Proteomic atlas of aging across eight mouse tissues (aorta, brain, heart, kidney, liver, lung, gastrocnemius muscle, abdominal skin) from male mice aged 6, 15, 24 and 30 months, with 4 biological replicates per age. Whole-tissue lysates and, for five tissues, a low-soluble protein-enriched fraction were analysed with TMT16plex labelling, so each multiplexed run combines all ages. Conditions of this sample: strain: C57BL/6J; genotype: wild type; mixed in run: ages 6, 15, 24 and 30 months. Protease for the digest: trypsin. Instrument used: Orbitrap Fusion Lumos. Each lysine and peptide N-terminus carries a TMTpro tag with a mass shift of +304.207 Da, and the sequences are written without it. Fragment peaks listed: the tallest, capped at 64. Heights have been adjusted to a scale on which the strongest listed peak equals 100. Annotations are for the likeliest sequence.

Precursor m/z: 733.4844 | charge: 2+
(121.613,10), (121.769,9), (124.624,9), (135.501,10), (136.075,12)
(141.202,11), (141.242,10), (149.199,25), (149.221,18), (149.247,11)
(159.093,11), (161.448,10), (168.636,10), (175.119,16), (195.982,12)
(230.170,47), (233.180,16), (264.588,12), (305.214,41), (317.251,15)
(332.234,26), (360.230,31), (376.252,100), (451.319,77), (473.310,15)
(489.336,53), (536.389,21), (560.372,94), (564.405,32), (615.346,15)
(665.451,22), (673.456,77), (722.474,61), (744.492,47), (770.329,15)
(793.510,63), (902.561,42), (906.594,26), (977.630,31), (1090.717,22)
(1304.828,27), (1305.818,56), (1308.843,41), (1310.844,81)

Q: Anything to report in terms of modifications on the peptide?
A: None.

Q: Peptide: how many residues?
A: Its length is 9 residues.

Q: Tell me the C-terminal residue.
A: K, lysine.

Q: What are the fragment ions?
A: [(451.32, "y1"), (564.41, "y2"), (665.45, "y3"), (722.47, "y4"), (793.51, "y5"), (906.59, "y6"), (977.63, "y7"), (1090.72, "y8"), (376.25, "b1"), (489.34, "b2"), (560.37, "b3"), (673.46, "b4"), (744.49, "b5"), (902.56, "b7"), (305.21, "whole tag")]

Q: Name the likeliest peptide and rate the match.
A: ALAIAGTLK
Confidence in the match: 99%

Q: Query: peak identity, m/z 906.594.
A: m/z 906.594 is due to y6, that is, the last 6 residues (IAGTLK), charge 1+.

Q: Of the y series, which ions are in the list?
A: y1, y2, y3, y4, y5, y6, y7 and y8.

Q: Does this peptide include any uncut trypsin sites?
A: No missed cleavages.

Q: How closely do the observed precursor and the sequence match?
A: Expected m/z 733.4835; deviation +1.2 ppm.